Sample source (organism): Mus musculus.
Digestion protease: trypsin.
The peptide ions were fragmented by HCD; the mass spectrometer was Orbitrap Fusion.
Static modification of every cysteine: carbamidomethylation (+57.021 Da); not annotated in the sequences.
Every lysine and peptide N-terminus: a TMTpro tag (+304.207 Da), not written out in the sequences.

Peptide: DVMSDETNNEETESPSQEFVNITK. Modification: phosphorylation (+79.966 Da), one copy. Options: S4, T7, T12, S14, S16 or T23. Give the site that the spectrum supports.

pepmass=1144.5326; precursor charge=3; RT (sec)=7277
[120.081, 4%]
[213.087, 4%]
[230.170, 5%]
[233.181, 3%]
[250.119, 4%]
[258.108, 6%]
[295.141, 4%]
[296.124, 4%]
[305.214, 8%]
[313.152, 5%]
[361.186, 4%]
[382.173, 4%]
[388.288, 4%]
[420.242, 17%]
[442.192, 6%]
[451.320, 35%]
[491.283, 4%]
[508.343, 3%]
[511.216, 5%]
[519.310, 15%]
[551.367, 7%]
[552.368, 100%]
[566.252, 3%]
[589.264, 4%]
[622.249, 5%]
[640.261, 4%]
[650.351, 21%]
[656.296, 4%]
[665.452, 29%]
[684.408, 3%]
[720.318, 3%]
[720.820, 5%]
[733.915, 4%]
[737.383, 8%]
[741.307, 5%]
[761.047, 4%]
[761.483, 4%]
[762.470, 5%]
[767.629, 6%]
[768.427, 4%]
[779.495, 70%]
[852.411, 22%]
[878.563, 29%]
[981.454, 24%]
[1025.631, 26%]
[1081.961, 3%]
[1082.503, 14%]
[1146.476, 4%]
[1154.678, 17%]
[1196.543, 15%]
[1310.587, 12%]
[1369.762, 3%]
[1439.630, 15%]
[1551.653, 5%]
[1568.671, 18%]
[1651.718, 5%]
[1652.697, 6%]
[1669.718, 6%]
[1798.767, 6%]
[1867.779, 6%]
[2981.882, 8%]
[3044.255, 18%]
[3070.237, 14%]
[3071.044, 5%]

It sits on S14: DVMSDETNNEETES[Phospho]PSQEFVNITK. Agreement with b12 at 1669.718 and b13 at 1798.767 is found for S14 but not for T12. What is seen for y10++ at 733.915 and y9 at 1369.762 fits S14 and does not fit S16. Compatible with b8 at 1196.543, b10 at 1439.630 and b11 at 1568.671: S14. Not compatible: T7.

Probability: 0.99
Interpreted peaks: 451.320 is y1; 552.368 is y2; 665.452 is y3; 779.495 is y4; 878.563 is y5; 1025.631 is y6; 1154.678 is y7; 1369.762 is y9; 733.915 is y10++; 420.242 is b1; 519.310 is b2; 650.351 is b3; 737.383 is b4; 852.411 is b5; 981.454 is b6; 1082.503 is b7; 1196.543 is b8; 1310.587 is b9; 1439.630 is b10; 1568.671 is b11; 1669.718 is b12; 1798.767 is b13; 761.483 is y4-H2O; 762.470 is y4-NH3; 768.427 is y11-H3PO4++; 1551.653 is b11-NH3; 1651.718 is b12-H2O; 1652.697 is b12-NH3; 1867.779 is b14-H3PO4; 258.108 is int(QE); 295.141 is int(PSQ-H2O); 313.152 is int(PSQ); 361.186 is int(FVN); 442.192 is int(PSQE); 589.264 is int(PSQEF); 120.081 is immonium F; 305.214 is tag ion